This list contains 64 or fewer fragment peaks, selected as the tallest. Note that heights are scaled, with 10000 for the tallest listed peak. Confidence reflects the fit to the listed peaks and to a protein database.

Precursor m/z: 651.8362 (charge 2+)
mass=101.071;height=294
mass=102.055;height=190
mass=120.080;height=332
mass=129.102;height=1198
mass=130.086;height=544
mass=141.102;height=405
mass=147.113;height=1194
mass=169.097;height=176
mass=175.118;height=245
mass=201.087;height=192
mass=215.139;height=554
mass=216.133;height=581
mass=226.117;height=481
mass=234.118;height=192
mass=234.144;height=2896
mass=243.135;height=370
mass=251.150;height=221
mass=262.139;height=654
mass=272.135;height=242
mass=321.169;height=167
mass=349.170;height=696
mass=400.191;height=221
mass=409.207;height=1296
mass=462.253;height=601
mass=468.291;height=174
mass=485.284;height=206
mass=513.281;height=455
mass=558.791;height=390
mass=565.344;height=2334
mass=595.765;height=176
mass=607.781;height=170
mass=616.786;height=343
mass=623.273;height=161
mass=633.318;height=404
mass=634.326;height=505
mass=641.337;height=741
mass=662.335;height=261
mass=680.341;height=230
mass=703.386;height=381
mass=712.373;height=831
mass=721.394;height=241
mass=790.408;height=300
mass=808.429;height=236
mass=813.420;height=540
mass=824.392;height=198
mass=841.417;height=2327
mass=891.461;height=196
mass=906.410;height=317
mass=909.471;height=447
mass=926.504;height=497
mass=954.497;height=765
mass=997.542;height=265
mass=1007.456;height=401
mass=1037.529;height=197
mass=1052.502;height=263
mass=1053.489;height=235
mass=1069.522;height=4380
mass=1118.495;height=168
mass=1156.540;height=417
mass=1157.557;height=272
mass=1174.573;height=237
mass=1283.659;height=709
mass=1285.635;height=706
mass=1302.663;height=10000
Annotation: 147.113 y1 +K; 234.144 y2 +S; 349.170 y3 +D; 462.253 y4 +L; 662.335 y6 +AE; 272.135 b2 +RD; 400.191 b3 +Q; 513.281 b4 +I; 641.337 b5 +Q; 321.169 b5 2+; 712.373 b6 +A; 841.417 b7 +E; 954.497 b8 +L; 1069.522 b9 +D; 1156.540 b10 +S; 129.102 y1-H2O; 130.086 y1-NH3; 216.133 y2-H2O; 824.392 b7-NH3; 1052.502 b9-NH3; 485.284 a4; 813.420 a7; 926.504 a8; 1302.663 precursor; 101.071 imm(Q); 102.055 imm(E)
Leading candidate: RDQIQAELDSK - 0.99
Mods: none
Elemental formula: C53H91N17O21
Theoretical neutral mass: 1301.6575 Da
Error: +0.2 ppm
Bond coverage: 9 of 10
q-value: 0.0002
Neutral mass: 1301.658 Da
Stretches of unproven order: R1-D2

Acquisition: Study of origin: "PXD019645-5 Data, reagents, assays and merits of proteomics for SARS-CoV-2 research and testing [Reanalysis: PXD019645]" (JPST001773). The protein sample was treated with trypsin for digestion. Data acquired on Orbitrap Fusion Lumos.